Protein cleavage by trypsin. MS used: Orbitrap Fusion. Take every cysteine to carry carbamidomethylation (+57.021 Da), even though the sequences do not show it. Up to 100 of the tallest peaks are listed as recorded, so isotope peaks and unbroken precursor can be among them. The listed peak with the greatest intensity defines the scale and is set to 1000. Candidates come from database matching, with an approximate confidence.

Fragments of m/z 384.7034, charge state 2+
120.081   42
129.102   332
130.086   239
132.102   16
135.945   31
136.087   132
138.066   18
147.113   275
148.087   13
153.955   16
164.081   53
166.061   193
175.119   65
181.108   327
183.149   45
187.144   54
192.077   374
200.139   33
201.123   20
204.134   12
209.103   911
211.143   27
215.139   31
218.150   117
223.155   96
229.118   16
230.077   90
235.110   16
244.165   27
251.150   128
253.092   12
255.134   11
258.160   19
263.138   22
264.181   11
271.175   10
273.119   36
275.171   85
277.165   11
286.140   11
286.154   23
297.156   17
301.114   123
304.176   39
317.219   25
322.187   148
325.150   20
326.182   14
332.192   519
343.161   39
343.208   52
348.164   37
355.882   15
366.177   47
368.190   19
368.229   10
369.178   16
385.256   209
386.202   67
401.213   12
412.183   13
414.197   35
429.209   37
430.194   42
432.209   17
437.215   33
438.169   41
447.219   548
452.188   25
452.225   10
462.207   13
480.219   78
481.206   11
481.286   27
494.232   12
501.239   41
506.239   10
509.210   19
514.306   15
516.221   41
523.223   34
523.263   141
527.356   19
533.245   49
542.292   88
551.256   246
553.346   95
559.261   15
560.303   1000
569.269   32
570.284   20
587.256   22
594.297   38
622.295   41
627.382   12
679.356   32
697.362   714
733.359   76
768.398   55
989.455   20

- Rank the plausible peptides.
  * AHLDGGAK (prob. 0.99)

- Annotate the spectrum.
  y1 147.11
y2 218.15
y3 275.17
y4 332.19
y5 447.22
y6 560.30
y7 697.36
b2 209.10
b3 322.19
b4 437.22
b5 494.23
b6 551.26
b7 622.30
y1-H2O 129.10
y1-NH3 130.09
y2-H2O 200.14
y2-NH3 201.12
y5-H2O 429.21
y5-NH3 430.19
y6-H2O 542.29
y7-H2O 679.36
b3-H2O 304.18
b6-H2O 533.25
a2 181.11
a6 523.26
a7 594.30
p 768.40
HL-CO internal 223.16
LD internal 229.12
DGG internal 230.08
HL internal 251.15
LDG internal 286.14
DGGA internal 301.11
LDGG internal 343.16
HLD internal 366.18

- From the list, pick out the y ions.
  y1, y2, y3, y4, y5, y6 and y7.

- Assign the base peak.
  Assignment for m/z 560.303: y6, i.e. the last 6 residues (LDGGAK), charge 1+.

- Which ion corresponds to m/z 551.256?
  The peak at m/z 551.256 is the ion b6, which here means the first 6 residues (AHLDGG), charge 1+.

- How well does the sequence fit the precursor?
  The computed m/z is 384.7036; the error is therefore -0.5 ppm.